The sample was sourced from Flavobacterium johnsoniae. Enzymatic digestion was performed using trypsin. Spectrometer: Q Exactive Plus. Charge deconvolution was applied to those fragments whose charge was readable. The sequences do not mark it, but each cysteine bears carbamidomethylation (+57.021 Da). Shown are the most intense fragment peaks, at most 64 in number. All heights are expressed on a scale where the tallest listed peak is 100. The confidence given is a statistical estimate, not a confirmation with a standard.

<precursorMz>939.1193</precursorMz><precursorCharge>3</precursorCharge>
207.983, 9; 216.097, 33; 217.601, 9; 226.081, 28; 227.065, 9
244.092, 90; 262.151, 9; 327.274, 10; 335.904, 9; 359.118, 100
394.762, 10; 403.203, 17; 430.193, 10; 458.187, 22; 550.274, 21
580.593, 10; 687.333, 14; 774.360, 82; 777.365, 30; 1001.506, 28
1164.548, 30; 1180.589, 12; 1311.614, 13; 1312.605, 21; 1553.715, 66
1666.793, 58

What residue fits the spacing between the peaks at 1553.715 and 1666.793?
Taking the difference yields 113.078, in agreement with leucine or isoleucine (L/I), residue mass 113.084.

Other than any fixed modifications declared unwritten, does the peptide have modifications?
None to report.

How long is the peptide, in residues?
Residues: 25.

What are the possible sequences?
NEDVYTNSLLLGNAFYNISHFGNGR
Confidence: 99%

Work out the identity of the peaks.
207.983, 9 unknown; 216.097, 33 a_2; 217.601, 9 unknown; 226.081, 28 b_2-H2O; 227.065, 9 b_2-NH3
244.092, 90 b_2; 262.151, 9 unknown; 327.274, 10 unknown; 335.904, 9 unknown; 359.118, 100 b_3
394.762, 10 unknown; 403.203, 17 y_4; 430.193, 10 a_4; 458.187, 22 b_4; 550.274, 21 y_5
580.593, 10 unknown; 687.333, 14 y_6; 774.360, 82 y_7; 777.365, 30 y_14++; 1001.506, 28 unknown
1164.548, 30 y_10; 1180.589, 12 unknown; 1311.614, 13 y_11; 1312.605, 21 b_24-NH3++; 1553.715, 66 y_14
1666.793, 58 y_15